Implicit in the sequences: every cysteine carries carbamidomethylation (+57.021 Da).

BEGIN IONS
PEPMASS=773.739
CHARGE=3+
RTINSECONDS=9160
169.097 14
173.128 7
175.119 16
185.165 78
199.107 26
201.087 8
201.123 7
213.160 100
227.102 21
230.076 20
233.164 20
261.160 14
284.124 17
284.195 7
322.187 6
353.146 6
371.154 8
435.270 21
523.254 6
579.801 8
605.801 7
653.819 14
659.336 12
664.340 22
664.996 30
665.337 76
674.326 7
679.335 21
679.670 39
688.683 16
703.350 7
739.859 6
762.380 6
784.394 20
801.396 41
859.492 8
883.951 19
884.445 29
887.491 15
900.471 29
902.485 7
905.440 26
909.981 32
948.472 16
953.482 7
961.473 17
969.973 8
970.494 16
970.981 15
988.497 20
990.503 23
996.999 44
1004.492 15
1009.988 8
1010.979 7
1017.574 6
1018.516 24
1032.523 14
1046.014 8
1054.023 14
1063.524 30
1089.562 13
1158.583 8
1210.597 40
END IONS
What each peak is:
175.119: y1+ +R
322.187: y2+ +F
435.270: y3+ +I
664.340: y5+ +ND
801.396: y6+ +H
900.471: y7+ +V
1063.524: y8+ +Y
1210.597: y9+ +F
605.801: y9++
762.380: y12++ +ANK
883.951: y15++ +GSV
948.472: y16++ +E
996.999: y17++ +P
664.996: y17+++
1032.523: y18++ +A
688.683: y18+++
988.497: y17-NH3++
679.335: b7-H2O+
990.503: b18-H2O++
284.124: internal PEG
371.154: internal PEGS
884.445: y15++ 13C
Leading candidate: (+43.01)-VLAPEGSVANKFYVHNDIFR
How sure: 0.90
PTMs: carbamylation on the N-terminus
Molecular formula: C106H159N29O30
Calculated mass: 2318.1808 Da
Share of listed intensity explained: 38%
Backbone bonds with an ion: 13 of 19
Taxon: Homo sapiens
Precursor neutral mass: 2318.195 Da

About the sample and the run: Origin (species): Homo sapiens. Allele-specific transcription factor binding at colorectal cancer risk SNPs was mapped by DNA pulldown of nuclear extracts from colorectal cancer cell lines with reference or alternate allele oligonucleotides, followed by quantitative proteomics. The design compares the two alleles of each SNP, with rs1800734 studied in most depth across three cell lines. Sample conditions: strain: LoVo. Fragmentation mode: HCD.